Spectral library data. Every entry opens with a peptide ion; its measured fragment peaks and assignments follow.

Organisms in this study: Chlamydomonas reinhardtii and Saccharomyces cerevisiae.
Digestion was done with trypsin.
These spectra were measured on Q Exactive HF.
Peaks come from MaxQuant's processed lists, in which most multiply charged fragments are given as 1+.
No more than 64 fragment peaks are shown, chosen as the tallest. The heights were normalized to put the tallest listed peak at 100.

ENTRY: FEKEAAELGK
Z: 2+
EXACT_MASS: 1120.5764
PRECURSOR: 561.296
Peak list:
84.0448 (5) Imm-E-H2O;
84.0813 (37) Imm-K-NH3;
86.0969 (34) Imm-L/I;
87.0556 (4);
101.0714 (4);
102.0553 (8) Imm-E;
103.0394 (21);
115.0866 (7);
117.0545 (4);
120.0809 (44) Imm-F;
122.0813 (9);
128.0818 (4);
129.0546 (5);
129.0654 (4);
129.1024 (96) y1-H2O;
130.0866 (14) y1-NH3;
134.9930 (4);
136.0754 (12);
143.0815 (6);
147.1128 (27) y1;
158.0923 (5);
173.1283 (4);
175.1192 (38);
178.0530 (5);
186.0910 (6);
186.1228 (10) y2-H2O;
187.1438 (5);
201.1233 (4);
204.1345 (30) y2;
210.0249 (7);
215.1390 (12);
223.5025 (8);
232.1406 (8);
240.1335 (15);
242.1486 (5);
243.1336 (9);
244.1650 (6);
249.1234 (39) a2;
258.1440 (5);
277.1177 (14) b2;
317.2181 (19) y3;
371.2390 (22);
417.2477 (6);
446.2614 (5) y4;
517.3000 (11) y5;
526.3831 (11);
529.2616 (5);
534.2564 (6) b4;
588.3348 (24) y6;
625.3632 (4);
627.3810 (11);
642.3577 (12);
663.3436 (5);
699.3661 (7) y7-H2O;
717.3785 (31) y7;
765.3867 (4);
805.3788 (4) b7;
828.4475 (9) y8-NH3;
836.4730 (100);
845.4720 (61) y8;
878.4723 (4);
956.5064 (11) y9-H2O;
972.5820 (5);
1121.5883 (60) precursor
END
Match confidence: firm

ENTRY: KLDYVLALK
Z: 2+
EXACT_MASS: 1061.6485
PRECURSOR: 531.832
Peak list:
74.0606 (3);
84.0813 (74) Imm-K-NH3;
85.0113 (4);
86.0970 (46) Imm-L/I;
89.0601 (5);
101.0712 (3);
101.1078 (9) a1;
103.0214 (3);
110.0719 (4);
119.0492 (6);
120.0811 (10);
122.0813 (5);
129.1024 (100) y1-H2O;
130.0866 (21) y1-NH3;
133.0860 (8);
134.9934 (6);
136.0759 (9) Imm-Y;
145.0496 (8);
147.1130 (39) y1;
159.0909 (3);
175.1192 (8);
178.0533 (7);
187.1452 (3);
189.0756 (4);
190.1254 (2);
197.1297 (2);
197.1651 (12);
199.1807 (7);
210.0255 (10);
214.1187 (3);
215.1397 (3);
224.1766 (4) b2-H2O;
225.1597 (4) b2-NH3;
233.1028 (6);
242.1864 (8) b2;
260.1972 (17) y2;
279.0972 (4) internal DY;
284.1978 (3) internal VLA;
301.1563 (3);
307.1160 (4);
318.1820 (3);
331.2349 (14) y3;
340.1884 (3) b3-NH3;
357.2133 (7) b3;
376.2256 (3) internal YVL;
378.1667 (11) internal DYV;
392.1809 (6) internal LDY;
444.3185 (12) y4;
447.2602 (3) internal YVLA;
491.2527 (12) internal LDYV;
516.3163 (6);
543.3903 (3) y5;
562.2875 (15);
602.3258 (3);
619.3428 (7) b5;
675.3727 (6);
706.4517 (8) y6;
732.4308 (7) b6;
803.4688 (12) b7;
821.4763 (27) y7;
916.5526 (3) b8;
934.5617 (18) y8;
1045.6342 (9);
1062.6586 (21) precursor
END
Match confidence: firm

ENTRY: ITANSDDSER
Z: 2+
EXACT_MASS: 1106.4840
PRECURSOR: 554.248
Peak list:
76.8148 (6);
81.5752 (6);
84.0442 (10) Imm-E-H2O;
84.0815 (11);
85.0112 (7);
86.0972 (78) Imm-L/I;
88.0397 (8) Imm-D;
98.8465 (6);
101.0711 (7);
102.0551 (12) Imm-E;
112.0513 (8);
122.0811 (28);
129.1022 (38);
130.0863 (13);
136.0761 (48);
139.1001 (8);
147.1123 (21);
149.9759 (7);
155.1178 (23);
161.0914 (13);
167.0789 (7);
173.0919 (14);
174.0258 (7);
175.1188 (44) y1;
178.0526 (12);
179.7335 (6);
185.1657 (22);
187.1443 (40) a2;
188.3174 (7);
197.1292 (20) b2-H2O;
210.0250 (7);
215.1388 (15) b2;
219.1161 (100);
219.2708 (7);
224.2587 (7);
224.2873 (21);
247.1118 (21);
348.1619 (12);
358.0724 (7);
391.1941 (7) y3;
461.2484 (12);
506.2207 (9) y4;
541.2801 (7);
568.1801 (7);
633.2872 (11);
640.5255 (8);
648.3027 (12);
660.2621 (14);
708.2903 (21);
735.3264 (16);
743.3053 (7);
761.3449 (51);
761.9090 (8);
822.3233 (18) y7;
862.4004 (79);
893.3561 (40) y8;
994.4039 (18) y9
END
Match confidence: firm